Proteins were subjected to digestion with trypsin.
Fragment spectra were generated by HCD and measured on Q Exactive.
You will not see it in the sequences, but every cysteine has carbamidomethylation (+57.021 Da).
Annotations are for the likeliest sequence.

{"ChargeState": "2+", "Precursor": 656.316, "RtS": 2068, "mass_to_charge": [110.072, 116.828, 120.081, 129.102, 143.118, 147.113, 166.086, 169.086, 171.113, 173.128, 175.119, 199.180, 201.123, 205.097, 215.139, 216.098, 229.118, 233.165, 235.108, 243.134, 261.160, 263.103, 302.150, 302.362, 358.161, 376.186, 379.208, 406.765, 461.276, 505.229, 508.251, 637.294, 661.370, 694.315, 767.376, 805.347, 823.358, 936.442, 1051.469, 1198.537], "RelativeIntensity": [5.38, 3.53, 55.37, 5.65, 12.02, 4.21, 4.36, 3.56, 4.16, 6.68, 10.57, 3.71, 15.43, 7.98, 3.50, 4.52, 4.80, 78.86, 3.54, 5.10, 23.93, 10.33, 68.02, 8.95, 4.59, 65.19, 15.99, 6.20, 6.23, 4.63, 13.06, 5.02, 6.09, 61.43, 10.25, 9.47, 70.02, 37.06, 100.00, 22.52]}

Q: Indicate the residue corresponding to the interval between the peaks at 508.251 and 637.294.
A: The two peaks differ by 129.043; this matches glutamate (E), residue mass 129.043.

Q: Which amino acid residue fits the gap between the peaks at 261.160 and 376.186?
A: Gap 115.026: aspartate (D), residue mass 115.027.

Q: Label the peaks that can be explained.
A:
175.119: y1+
379.208: y3+
508.251: y4+
637.294: y5+
694.315: y6+
823.358: y7+
936.442: y8+
1051.469: y9+
1198.537: y10+
261.160: b2+
376.186: b3+
805.347: y7-H2O+
233.165: a2+
201.123: DI-CO internal
205.097: GF internal
215.139: IE-CO internal
229.118: DI internal
235.108: FD-CO internal
243.134: IE internal
263.103: FD internal
358.161: DIE internal
505.229: FDIE internal
120.081: Imm-F

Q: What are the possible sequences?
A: IFDIEGEEGFR
Confidence in the match: 99%

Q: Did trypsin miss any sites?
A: Count: 0.

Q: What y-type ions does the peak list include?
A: y1, y3, y4, y5, y6, y7, y8, y9 and y10.